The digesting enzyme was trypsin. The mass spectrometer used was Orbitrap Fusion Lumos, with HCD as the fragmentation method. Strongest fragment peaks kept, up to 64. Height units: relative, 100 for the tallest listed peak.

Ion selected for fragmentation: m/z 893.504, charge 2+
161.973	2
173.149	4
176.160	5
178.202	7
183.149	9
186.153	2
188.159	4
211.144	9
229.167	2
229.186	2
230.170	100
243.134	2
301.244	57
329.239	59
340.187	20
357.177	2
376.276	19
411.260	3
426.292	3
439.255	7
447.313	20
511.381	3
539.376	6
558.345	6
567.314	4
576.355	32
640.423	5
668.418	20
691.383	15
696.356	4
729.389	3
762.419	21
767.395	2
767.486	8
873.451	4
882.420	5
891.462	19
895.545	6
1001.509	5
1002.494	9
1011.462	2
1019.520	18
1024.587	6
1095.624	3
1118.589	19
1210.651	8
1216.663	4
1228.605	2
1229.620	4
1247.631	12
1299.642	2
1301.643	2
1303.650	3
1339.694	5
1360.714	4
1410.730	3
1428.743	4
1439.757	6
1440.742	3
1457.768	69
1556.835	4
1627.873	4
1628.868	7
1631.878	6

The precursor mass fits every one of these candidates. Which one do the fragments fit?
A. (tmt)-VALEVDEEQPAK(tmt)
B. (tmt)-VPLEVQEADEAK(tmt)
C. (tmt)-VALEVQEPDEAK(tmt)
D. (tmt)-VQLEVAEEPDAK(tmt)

B, which is (tmt)-VPLEVQEADEAK(tmt).

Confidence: 99%
Fragment ions: [(183.149, "internal PL-CO"), (211.144, "internal PL"), (230.170, "cleaved tag"), (243.134, "internal LE"), (301.244, "a1+"), (329.239, "b1+"), (340.187, "internal PLE"), (357.177, "internal EVQ"), (376.276, "y1+"), (426.292, "b2+"), (439.255, "internal PLEV"), (447.313, "y2+"), (511.381, "a3+"), (539.376, "b3+"), (558.345, "y3-H2O+"), (567.314, "internal PLEVQ"), (576.355, "y3+"), (640.423, "a4+"), (668.418, "b4+"), (691.383, "y4+"), (696.356, "internal PLEVQE"), (729.389, "y11++"), (762.419, "y5+"), (767.486, "b5+"), (873.451, "y6-H2O+"), (891.462, "y6+"), (895.545, "b6+"), (1001.509, "y7-H2O+"), (1002.494, "y7-NH3+"), (1019.520, "y7+"), (1024.587, "b7+"), (1095.624, "b8+"), (1118.589, "y8+"), (1210.651, "b9+"), (1229.620, "y9-H2O+"), (1247.631, "y9+"), (1339.694, "b10+"), (1360.714, "y10+"), (1410.730, "b11+"), (1439.757, "y11-H2O+"), (1440.742, "y11-NH3+"), (1457.768, "y11+")]